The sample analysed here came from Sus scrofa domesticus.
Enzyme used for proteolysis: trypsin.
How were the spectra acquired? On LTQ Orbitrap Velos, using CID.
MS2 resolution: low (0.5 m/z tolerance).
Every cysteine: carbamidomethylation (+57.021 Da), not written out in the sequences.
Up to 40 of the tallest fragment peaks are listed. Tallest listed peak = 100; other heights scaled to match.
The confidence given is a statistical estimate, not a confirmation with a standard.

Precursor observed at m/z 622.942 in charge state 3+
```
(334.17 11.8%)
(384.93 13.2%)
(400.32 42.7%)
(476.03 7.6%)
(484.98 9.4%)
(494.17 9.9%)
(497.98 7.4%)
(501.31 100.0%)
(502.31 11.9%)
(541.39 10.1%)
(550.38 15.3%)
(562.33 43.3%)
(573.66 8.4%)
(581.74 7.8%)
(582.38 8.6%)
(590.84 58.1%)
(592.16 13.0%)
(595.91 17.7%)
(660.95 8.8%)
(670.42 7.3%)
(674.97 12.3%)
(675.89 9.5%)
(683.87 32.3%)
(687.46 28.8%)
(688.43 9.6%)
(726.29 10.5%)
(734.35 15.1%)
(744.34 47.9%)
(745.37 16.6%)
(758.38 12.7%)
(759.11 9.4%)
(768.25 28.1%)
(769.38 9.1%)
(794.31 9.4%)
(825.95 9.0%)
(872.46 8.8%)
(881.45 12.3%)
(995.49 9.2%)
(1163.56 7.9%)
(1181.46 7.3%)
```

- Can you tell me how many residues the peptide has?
  16 residues long.

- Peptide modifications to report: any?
  Yes, the peptide bears oxidation on M1 and oxidation on M7.

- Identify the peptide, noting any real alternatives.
  M[Oxidation]DASEAM[Oxidation]INQGWTPQR, 0.99

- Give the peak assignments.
  334.17 b(3)+, 384.93 b(7)++, 400.32 y(3)+, 484.98 y(8)-H2O++, 494.17 y(8)++, 501.31 y(4)+, 502.31 y(4)+ M+1, 541.39 y(9)-H2O++, 550.38 y(9)++ or b(5)+, 562.33 b(10)++, 581.74 b(11)-H2O++, 590.84 b(11)++, 670.42 y(5)-NH3+, 674.97 b(12)-H2O++, 683.87 b(12)++, 687.46 y(5)+, 688.43 y(5)+ M+1, 734.35 b(13)++, 744.34 y(6)+, 745.37 y(6)+ M+1, 758.38 y(13)-H2O++, 768.25 b(7)+, 769.38 b(7)+ M+1, 872.46 y(7)+, 881.45 b(8)+, 995.49 b(9)+, 1163.56 b(11)-NH3+

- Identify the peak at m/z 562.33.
  m/z 562.33: b(10)++, the first 10 residues (MDASEAMINQ), charge 2+.